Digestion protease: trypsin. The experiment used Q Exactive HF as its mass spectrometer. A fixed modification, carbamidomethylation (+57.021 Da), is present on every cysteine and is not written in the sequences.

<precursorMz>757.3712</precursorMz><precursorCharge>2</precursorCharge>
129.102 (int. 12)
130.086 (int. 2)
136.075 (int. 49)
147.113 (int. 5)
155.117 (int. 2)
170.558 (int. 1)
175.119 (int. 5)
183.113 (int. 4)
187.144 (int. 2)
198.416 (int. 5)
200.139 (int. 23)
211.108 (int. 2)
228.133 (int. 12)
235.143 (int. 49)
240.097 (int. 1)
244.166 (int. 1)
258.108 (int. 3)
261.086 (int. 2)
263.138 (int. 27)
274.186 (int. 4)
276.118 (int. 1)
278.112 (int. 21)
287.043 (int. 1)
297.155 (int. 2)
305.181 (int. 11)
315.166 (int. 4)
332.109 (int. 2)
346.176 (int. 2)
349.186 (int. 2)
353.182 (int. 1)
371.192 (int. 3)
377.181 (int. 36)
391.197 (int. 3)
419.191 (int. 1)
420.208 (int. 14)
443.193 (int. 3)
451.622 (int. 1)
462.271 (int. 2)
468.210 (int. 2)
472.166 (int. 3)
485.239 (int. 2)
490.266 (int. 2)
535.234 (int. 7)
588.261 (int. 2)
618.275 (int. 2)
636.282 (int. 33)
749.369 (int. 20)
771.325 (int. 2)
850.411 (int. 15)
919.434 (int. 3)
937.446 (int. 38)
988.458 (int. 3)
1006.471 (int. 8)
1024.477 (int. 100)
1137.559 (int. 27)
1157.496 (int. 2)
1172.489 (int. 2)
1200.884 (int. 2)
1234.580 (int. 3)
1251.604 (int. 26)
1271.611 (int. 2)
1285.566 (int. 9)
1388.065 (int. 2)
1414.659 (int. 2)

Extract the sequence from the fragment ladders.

Neutral mass 1512.728 Da (precursor m/z 757.3712, 2+).

Beginning at water plus a proton (19.018), read the y ions from the C-terminus:
y1 147.113: +128.095 = K
y3 305.181: +158.068 = perhaps A + S, or G + T (order unknown)
y4 420.208: +115.027 = D
y5 535.234: +115.026 = D
y6 636.282: +101.048 = T
y7 749.369: +113.087 = L/I
y8 850.411: +101.042 = T
y9 937.446: +87.035 = S
y10 1024.477: +87.031 = S
y11 1137.559: +113.082 = L/I
y12 1251.604: +114.045 = N
y13 1414.659: +163.055 = Y
Whole peptide (MH+) minus the last y ion: 99.08 = V

b ions read from the N-terminal end; the starting point is a proton (1.007):
b2 263.138: +262.131 = perhaps V + Y (order unknown)
b3 377.181: +114.043 = N
b4 490.266: +113.085 = L/I

These singly charged ions give only part of the sequence: VYNLSSTLTDD[158.068 Da]K. L stands for leucine or isoleucine, which have the same mass.

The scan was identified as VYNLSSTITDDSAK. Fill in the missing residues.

158.068 Da is SA, whose residues add up to 158.069.
Its calculated mass is 1512.731 Da, and the precursor gives 1512.728.

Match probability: 99%
Assignments:
- y1 +K, 147.11
- y3 +SA, 305.18
- y4 +D, 420.21
- y5 +D, 535.23
- y6 +T, 636.28
- y7 +I, 749.37
- y8 +T, 850.41
- y9 +S, 937.45
- y10 +S, 1024.48
- y11 +L, 1137.56
- y12 +N, 1251.60
- y13 +Y, 1414.66
- b2 +VY, 263.14
- b3 +N, 377.18
- b4 +L, 490.27
- y1-H2O, 129.10
- y1-NH3, 130.09
- y2-H2O, 200.14
- y6-H2O, 618.28
- y9-H2O, 919.43
- y10-H2O, 1006.47
- y12-NH3, 1234.58
- a2, 235.14
- a3, 349.19
- a4, 462.27
- internal NL, 228.13
- internal SST-H2O, 258.11
- internal SST, 276.12
- internal YN, 278.11
- internal NLS-H2O, 297.16
- internal NLS, 315.17
- internal TDD, 332.11
- internal YNL, 391.20
- Y immonium, 136.08